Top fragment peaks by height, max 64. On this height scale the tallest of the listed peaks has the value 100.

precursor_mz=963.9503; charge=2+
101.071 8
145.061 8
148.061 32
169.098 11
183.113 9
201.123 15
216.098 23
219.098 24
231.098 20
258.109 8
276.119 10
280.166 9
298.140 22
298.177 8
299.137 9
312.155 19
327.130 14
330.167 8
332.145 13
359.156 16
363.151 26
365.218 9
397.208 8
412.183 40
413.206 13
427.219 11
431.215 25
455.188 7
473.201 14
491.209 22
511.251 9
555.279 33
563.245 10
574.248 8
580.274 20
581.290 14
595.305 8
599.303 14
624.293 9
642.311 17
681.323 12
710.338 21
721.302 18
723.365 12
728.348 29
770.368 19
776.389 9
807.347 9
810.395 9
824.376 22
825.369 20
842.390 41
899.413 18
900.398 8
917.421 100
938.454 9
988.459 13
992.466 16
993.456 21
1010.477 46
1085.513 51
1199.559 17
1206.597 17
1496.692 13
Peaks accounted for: immonium Q at 101.071 | SG internal at 145.061 | y1 at 148.061 | PA internal at 169.098 | b2-H2O at 183.113 | b2 at 201.123 | QS internal at 216.098 | y2 at 219.098 | TE internal at 231.098 | y3-H2O at 258.109 | y3 at 276.119 | PVT-H2O internal at 280.166 | PAE internal at 298.140 | PVT internal at 298.177 | b3-H2O at 312.155 | b3 at 330.167 | TET internal at 332.145 | TEQ internal at 359.156 | y4 at 363.151 | PAPV internal at 365.218 | PAEN internal at 412.183 | b4-H2O at 413.206 | PVTE internal at 427.219 | b4 at 431.215 | y5-H2O at 473.201 | y5 at 491.209 | PVTEQ internal at 555.279 | PAENPA internal at 580.274 | b6-H2O at 581.290 | PAPVTE internal at 595.305 | b6 at 599.303 | PVTEQS internal at 642.311 | b7-H2O at 710.338 | y7 at 721.302 | b7 at 728.348 | b8-H2O at 824.376 | b8-NH3 at 825.369 | b8 at 842.390 | y9-H2O at 899.413 | y9-NH3 at 900.398 | y9 at 917.421 | y10 at 988.459 | b10-H2O at 992.466 | b10-NH3 at 993.456 | b10 at 1010.477 | y11 at 1085.513 | y12 at 1199.559 | b12 at 1206.597 | y15 at 1496.692
Leading candidate: VTETPAENPAPVTEQSGAE [99%]
Modified residues: none
Formula: C80H127N21O34
Monoisotopic mass: 1925.8854 Da
Mass error: +0.3 ppm
Matched intensity: 87%
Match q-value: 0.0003
Neutral mass: 1925.886 Da

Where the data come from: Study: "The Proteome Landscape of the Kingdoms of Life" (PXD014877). Sample details: organism: Gallus gallus; fraction: high-pH fraction 7. The peptides come from proteins digested with trypsin. The peptide ions were fragmented by HCD; the mass spectrometer was Q Exactive.